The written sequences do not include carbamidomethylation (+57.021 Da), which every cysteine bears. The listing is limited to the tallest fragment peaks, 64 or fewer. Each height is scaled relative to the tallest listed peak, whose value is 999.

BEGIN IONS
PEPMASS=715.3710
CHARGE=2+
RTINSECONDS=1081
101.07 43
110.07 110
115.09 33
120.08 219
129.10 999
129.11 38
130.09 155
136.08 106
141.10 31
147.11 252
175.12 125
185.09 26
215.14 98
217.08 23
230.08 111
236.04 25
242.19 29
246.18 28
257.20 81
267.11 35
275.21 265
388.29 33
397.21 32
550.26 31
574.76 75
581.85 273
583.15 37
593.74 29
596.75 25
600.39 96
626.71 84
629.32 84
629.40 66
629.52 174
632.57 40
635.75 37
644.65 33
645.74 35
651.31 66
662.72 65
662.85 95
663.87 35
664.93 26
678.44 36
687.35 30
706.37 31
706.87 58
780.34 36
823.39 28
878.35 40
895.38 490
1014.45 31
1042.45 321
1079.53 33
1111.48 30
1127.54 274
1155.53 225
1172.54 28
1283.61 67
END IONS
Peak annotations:
- 120.08: immonium F
- 129.10: y1-H2O
- 129.11: a1
- 130.09: y1-NH3
- 136.08: immonium Y
- 147.11: y1
- 242.19: int IK
- 257.20: y2-H2O
- 275.21: y2
- 388.29: y3
- 550.26: b4
- 651.31: b5
- 706.37: parent-H2O²⁺
- 706.87: parent-NH3²⁺
- 780.34: b6
- 878.35: b7-NH3
- 895.38: b7
- 1014.45: a8
- 1042.45: b8
- 1127.54: a9
- 1155.53: b9
- 1283.61: b10
Leading candidate: RETYTEDFIKK, probability 99%
Modified residues: none | Chemical formula: C64H100N16O21 | Precursor mass error: +1.8 ppm | Bonds covered: 7 of 10 | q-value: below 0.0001 | Measured neutral mass: 1428.727 Da | Residues whose order the peaks leave open: R1-Y4

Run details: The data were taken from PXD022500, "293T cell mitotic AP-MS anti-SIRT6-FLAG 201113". Species: Homo sapiens. Experimental condition: strain: HEK293T; material: cells; treatment: paclitaxel (mitotic arrest); time: mitosis; medium: DMEM with 10% fetal bovine serum; extract: anti-FLAG immunoprecipitation, in-gel digest. Protein cleavage by trypsin. Mass spectrometer: Q Exactive HF. Fragmentation method: HCD.